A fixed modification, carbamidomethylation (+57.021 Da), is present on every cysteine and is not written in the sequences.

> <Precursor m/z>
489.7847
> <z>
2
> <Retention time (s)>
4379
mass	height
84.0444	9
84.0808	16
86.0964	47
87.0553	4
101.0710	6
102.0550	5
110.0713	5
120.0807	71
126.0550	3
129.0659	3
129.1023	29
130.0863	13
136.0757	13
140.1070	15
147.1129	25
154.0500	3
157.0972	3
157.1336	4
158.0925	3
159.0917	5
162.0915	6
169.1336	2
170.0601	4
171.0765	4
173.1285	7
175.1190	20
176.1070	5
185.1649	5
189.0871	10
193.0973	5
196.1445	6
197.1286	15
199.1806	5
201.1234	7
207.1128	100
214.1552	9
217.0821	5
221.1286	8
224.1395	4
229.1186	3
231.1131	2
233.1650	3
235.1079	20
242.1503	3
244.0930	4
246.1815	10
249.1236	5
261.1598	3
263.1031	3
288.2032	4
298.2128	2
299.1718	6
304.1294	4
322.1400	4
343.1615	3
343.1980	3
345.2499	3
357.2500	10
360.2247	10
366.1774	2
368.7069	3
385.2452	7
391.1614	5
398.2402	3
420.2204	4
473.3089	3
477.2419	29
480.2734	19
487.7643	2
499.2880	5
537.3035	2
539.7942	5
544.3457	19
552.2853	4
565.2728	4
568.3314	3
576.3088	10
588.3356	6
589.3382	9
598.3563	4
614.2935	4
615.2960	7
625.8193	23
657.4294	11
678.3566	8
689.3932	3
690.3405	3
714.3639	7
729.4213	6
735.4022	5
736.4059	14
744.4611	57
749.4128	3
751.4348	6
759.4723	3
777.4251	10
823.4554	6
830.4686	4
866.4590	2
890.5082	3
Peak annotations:
* 147.1129 = y1
* 246.1815 = y2
* 360.2247 = y3
* 544.3457 = y4
* 657.4294 = y5
* 744.4611 = y6
* 235.1079 = b2
* 322.1400 = b3
* 129.1023 = y1-H2O
* 130.0863 = y1-NH3
* 343.1980 = y3-NH3
* 304.1294 = b3-H2O
* 207.1128 = a2
* 173.1285 = internal-SL-CO
* 201.1234 = internal-SL
* 298.2128 = internal-LK(+56.03)
* 299.1718 = internal-K(+56.03)N
* 385.2452 = internal-SLK(+56.03)
* 398.2402 = internal-K(+56.03)NV
* 499.2880 = internal-SLK(+56.03)N
* 84.0808 = immonium K-NH3
* 86.0964 = immonium L/I
* 87.0553 = immonium N
* 120.0807 = immonium F
Potential peptides:
1. SFSLK(+56.03)NVK | 90%
PTMs: propionylation on K5
Formula: C45H75N11O13
Theoretical neutral mass: 977.5546 Da
Intensity explained: 51%
Backbone bonds with an ion: 6 of 7
Neutral mass: 977.555 Da
Order taken from the database: S1-F2

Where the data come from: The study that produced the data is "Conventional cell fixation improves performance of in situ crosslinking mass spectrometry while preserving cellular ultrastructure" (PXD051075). Species listed for the study: Escherichia coli and Homo sapiens. Proteolysis: trypsin. Acquired on Orbitrap Eclipse with HCD.